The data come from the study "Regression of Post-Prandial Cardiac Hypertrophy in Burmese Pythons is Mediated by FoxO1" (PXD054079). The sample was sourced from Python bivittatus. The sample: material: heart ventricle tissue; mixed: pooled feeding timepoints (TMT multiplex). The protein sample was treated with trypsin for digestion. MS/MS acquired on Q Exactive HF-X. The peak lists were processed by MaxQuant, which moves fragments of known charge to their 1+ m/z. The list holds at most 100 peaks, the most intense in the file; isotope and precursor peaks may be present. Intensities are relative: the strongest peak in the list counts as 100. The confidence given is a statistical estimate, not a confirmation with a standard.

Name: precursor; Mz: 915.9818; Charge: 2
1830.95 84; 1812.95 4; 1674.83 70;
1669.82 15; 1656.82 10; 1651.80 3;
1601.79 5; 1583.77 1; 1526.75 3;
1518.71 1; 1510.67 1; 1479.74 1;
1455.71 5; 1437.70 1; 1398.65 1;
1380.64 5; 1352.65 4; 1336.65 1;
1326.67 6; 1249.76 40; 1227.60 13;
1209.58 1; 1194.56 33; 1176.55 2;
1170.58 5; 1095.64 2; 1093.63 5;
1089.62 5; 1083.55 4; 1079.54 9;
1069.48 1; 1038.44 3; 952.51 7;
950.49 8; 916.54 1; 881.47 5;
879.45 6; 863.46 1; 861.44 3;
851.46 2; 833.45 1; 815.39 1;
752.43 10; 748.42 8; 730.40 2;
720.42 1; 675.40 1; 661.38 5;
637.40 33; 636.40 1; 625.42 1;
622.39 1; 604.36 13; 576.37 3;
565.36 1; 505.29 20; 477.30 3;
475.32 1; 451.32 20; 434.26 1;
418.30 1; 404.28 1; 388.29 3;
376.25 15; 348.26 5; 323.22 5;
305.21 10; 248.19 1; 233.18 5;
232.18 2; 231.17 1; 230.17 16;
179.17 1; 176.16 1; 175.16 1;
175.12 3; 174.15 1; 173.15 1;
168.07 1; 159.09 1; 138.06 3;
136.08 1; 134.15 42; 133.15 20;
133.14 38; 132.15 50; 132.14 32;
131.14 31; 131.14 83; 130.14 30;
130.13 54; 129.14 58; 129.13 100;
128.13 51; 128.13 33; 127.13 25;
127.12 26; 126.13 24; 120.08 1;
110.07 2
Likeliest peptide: [+304.2071]-AEVGSMAEDWK[+304.2071], probability 99%
PTMs: a TMTpro tag on the N-terminus and a TMTpro tag on K11
Chemical formula: C68[13C]14H129N15[15N]4O25S
Explained intensity: 82%
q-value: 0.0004
From protein: Avidin-like (LOC103064171, A0A9F3QW55)
Location: 84-94
Assigned peaks: tag reporter (126.13); tag reporter (127.12); tag reporter (127.13); tag reporter (128.13); tag reporter (128.13); tag reporter (129.13); tag reporter (129.14); tag reporter (130.13); tag reporter (130.14); tag reporter (131.14); tag reporter (131.14); tag reporter (132.14); tag reporter (132.15); tag reporter (133.14); tag reporter (133.15); tag reporter (134.15); immonium W (159.09); tag ion (305.21); a1+ (348.26); b1+ (376.25); y1+ (451.32); a2+ (477.30); b2+ (505.29); a3+ (576.37); b3+ (604.36); y2+ (637.40); b4+ (661.38); a5+ (720.42); b5-H2O+ (730.40); b5+ (748.42); y3+ (752.43); a6+ (851.46); b6-H2O+ (861.44); y4-H2O+ (863.46); b6+ (879.45); y4+ (881.47); b7+ (950.49); y5+ (952.51); b8+ (1079.54); y6+ (1083.55); y7+ (1170.58); b9-H2O+ (1176.55); b9+ (1194.56); y8-H2O+ (1209.58); y8+ (1227.60); y9+ (1326.67); a10+ (1352.65); b10+ (1380.64); y10-H2O+ (1437.70); y10+ (1455.71); precursor+ (1830.95)